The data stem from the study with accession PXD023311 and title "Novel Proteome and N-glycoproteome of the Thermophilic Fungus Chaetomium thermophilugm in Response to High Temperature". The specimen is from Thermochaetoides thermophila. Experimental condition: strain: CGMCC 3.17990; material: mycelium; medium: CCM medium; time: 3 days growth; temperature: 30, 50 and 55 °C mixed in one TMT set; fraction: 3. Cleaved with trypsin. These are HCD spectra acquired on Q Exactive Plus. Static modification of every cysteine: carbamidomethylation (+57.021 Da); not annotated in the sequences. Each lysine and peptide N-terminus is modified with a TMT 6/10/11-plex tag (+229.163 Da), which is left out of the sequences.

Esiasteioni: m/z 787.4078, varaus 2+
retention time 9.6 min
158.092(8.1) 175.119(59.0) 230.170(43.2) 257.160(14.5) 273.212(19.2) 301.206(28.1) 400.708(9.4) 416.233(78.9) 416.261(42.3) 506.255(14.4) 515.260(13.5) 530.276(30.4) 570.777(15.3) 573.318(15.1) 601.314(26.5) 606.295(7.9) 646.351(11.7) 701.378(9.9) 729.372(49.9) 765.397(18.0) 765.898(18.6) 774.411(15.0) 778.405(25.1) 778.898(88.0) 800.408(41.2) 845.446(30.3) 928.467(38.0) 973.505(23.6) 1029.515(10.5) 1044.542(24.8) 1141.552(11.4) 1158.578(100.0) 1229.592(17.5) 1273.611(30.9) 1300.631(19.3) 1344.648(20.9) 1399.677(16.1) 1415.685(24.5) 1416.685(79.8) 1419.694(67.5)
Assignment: ADNAQAQTEAAVR (99%)
Mods: only the fixed ones
Calculated monoisotopic mass: 1572.8059 Da
Explained intensity: 66%
Source protein: cysteine desulfurase (CTHT_0051230, G0SDB9)
Position in protein: 66-78
Taxon: Chaetomium thermophilum
Precursor neutral mass: 1572.801 Da
Residues the ladder does not order: none
Interpreted peaks: 158.09: y1-NH3; 175.12: y1; 230.17: tag ion; 257.16: y2-NH3; 273.21: a1; 301.21: b1; 416.23: b2; 416.26: y4; 530.28: b3; 573.32: a4; 601.31: b4; 646.35: y6; 701.38: a5; 729.37: b5; 774.41: y7; 778.41: precursor-H2O²⁺; 778.90: precursor-NH3²⁺; 800.41: b6; 845.45: y8; 928.47: b7; 973.51: y9; 1029.52: b8; 1044.54: y10; 1229.59: b10; 1273.61: y12; 1300.63: b11